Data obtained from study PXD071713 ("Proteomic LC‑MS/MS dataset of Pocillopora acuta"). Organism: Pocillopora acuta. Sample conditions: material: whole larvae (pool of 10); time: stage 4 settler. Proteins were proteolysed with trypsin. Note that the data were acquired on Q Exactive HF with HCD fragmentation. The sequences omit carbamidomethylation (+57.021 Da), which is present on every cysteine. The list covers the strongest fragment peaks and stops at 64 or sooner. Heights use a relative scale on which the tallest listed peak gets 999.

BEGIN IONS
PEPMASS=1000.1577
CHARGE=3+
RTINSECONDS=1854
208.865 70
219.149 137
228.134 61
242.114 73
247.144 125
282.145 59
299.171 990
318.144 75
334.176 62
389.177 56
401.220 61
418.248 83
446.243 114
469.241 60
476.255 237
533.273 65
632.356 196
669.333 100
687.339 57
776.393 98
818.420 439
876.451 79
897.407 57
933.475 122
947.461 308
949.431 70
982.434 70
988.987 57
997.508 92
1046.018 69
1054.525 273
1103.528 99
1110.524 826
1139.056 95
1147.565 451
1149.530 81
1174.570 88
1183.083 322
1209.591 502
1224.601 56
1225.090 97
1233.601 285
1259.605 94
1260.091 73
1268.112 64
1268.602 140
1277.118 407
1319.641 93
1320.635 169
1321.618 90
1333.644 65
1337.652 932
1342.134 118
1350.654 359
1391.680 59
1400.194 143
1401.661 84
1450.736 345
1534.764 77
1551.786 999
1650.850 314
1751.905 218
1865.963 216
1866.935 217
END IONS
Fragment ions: y4 (476.255) | y5 (632.356) | y7 (818.420) | y8 (947.461) | y9 (1110.524) | y10 (1209.591) | y11 (1337.652) | y11++ (669.333) | y12 (1450.736) | y13 (1551.786) | y14 (1650.850) | y15 (1751.905) | y15++ (876.451) | y16 (1865.963) | y16++ (933.475) | y17++ (997.508) | y18++ (1054.525) | y20++ (1147.565) | y21++ (1183.083) | y22++ (1233.601) | y23++ (1277.118) | y24++ (1350.654) | y25++ (1400.194) | b3 (299.171) | b4 (446.243) | b5 (533.273) | b8 (776.393) | y11-H2O (1319.641) | y11-NH3 (1320.635) | y13-NH3 (1534.764) | y17-NH3++ (988.987) | y18-NH3++ (1046.018) | y19-NH3++ (1103.528) | y20-NH3++ (1139.056) | y21-NH3++ (1174.570) | y22-H2O++ (1224.601) | y22-NH3++ (1225.090) | y23-H2O++ (1268.112) | y23-NH3++ (1268.602) | y24-NH3++ (1342.134) | y25-NH3++ (1391.680) | b3-NH3 (282.145) | b7-H2O (687.339) | a4 (418.248) | internal VF-CO (219.149) | internal QV (228.134) | internal VF (247.144) | internal VFS (334.176)
Proposed sequence: AQVFSTAADNQNTVTIQVYEGERPMTK (0.99)
Modified residues: none | Calculated monoisotopic mass: 2997.4502 Da | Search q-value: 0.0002